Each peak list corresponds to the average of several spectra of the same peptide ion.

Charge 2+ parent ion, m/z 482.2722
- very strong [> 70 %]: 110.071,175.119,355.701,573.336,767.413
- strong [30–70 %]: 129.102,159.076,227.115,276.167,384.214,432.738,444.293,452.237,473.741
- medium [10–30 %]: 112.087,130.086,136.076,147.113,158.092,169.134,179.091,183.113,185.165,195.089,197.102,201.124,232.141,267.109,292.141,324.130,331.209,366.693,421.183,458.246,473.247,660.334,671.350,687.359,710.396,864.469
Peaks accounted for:
175.119: y1 +R
232.141: y2 +G
331.209: y3 +V
444.293: y4 +I
573.336: y5 +E
710.396: y6 +H
355.701: y6++
767.413: y7 +G
384.214: y7++
864.469: y8 +P
432.738: y8++
158.092: y1-NH3
169.134: a2
195.089: GH internal
267.109: HE internal
292.141: PGH internal
324.130: GHE internal
421.183: PGHE internal
110.071: imm(H)
112.087: imm(R-NH3)
Candidate: VPGHEIVGR
P(correct): 99%
Also possible: none
Formula: C42H70N14O12
Theoretical neutral mass: 962.5298 Da
Protein: Aldehyde reductase YahK (yahK, P75691)
Residues: 59-67
Protein's organism: Escherichia coli

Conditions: The sample was sourced from Escherichia coli. These are HCD spectra.